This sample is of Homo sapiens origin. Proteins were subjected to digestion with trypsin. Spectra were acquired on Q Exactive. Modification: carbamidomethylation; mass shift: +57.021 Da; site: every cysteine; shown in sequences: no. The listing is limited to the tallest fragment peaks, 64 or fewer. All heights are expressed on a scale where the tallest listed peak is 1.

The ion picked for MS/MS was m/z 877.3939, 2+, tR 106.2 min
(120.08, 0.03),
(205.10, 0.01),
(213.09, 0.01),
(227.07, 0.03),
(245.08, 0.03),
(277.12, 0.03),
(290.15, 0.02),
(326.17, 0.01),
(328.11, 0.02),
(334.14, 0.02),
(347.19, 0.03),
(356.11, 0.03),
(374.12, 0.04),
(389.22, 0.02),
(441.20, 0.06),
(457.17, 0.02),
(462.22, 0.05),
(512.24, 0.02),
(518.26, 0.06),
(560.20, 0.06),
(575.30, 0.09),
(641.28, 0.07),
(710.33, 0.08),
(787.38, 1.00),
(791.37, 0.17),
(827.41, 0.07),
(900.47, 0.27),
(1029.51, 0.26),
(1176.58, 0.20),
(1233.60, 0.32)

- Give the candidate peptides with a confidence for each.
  {"EDEFGFEIPDIDAEK": 0.99}

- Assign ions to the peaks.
  Imm-F at 120.08, FG internal at 205.10, PD internal at 213.09, b2-18 at 227.07, b2 at 245.08, EF internal at 277.12, IPD internal at 326.17, EFG internal at 334.14, y3 at 347.19, b3-18 at 356.11, b3 at 374.12, PDID internal at 441.20, y4 at 462.22, PDIDA internal at 512.24, b5-18 at 560.20, y5 at 575.30, PDIDAE internal at 641.28, y7 at 787.38, y8 at 900.47, y9 at 1029.51, y10 at 1176.58, y11 at 1233.60

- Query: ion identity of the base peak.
  At m/z 787.38 the ion is y7, which denotes the last 7 residues (PDIDAEK), charge 1+.